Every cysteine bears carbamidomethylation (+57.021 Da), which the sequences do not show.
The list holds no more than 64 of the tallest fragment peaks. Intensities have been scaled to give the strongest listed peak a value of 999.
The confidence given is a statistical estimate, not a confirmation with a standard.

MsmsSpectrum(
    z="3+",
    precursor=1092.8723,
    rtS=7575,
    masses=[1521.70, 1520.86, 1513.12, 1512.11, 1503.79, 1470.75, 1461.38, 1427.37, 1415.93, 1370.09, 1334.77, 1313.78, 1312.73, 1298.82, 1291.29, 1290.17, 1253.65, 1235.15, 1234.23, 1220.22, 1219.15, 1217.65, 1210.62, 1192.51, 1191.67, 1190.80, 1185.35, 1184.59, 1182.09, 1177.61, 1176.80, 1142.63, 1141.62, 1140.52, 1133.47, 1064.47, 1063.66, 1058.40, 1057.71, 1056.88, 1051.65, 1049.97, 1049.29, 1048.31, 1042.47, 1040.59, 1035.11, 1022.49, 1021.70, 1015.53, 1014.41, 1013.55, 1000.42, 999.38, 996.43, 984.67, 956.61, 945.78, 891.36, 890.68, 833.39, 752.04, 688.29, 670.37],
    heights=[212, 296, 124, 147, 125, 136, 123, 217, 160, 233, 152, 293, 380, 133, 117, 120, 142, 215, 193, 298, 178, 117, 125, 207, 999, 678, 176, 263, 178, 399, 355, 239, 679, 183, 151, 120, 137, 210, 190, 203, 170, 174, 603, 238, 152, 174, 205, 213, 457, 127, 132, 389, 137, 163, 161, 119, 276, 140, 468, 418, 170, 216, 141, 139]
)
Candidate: LR[Label:13C(6)]ISPDR[Label:13C(6)]VYINYYDMNAANVGWNNSTFA [almost certain, 99%]
Mods: a heavy SILAC label on R2 and a heavy SILAC label on R7
Formula: C134[13C]12H214N40O44S
Calculated monoisotopic mass: 3275.5861 Da
Mass error: +2.7 ppm
Protein: Macrophage migration inhibitory factor (MIF, P14174)
Location: 88-115
Protein's organism: Homo sapiens
Precursor neutral mass: 3275.595 Da
Residues whose order the peaks leave open: L1-D6, R7-Y12, Y13-D14, A18-N19, V20-W22, N23-T26, F27-A28
Annotated peaks: b6 688.29, b12++ 752.04, b14++ 891.36, b15++ 956.61, b16++ 1013.55, b17++ 1049.29, b19++ 1141.62, b22++ 1312.73, b25-H2O++ 1461.38, b26++ 1520.86

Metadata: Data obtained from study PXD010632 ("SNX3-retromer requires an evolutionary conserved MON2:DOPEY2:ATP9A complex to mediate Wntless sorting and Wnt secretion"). organism=Homo sapiens. Sample details: strain: RPE-1; material: cell lysate; extract: GFP nanotrap immunoprecipitation; silac channels: GFP (light), GFP-SNX3 (medium), GFP-SNX12 (heavy). Digestion of the proteins employed trypsin. MS2 spectra: CID, acquired on LTQ Orbitrap Velos. Low-resolution MS/MS; allow 0.5 m/z on fragment masses.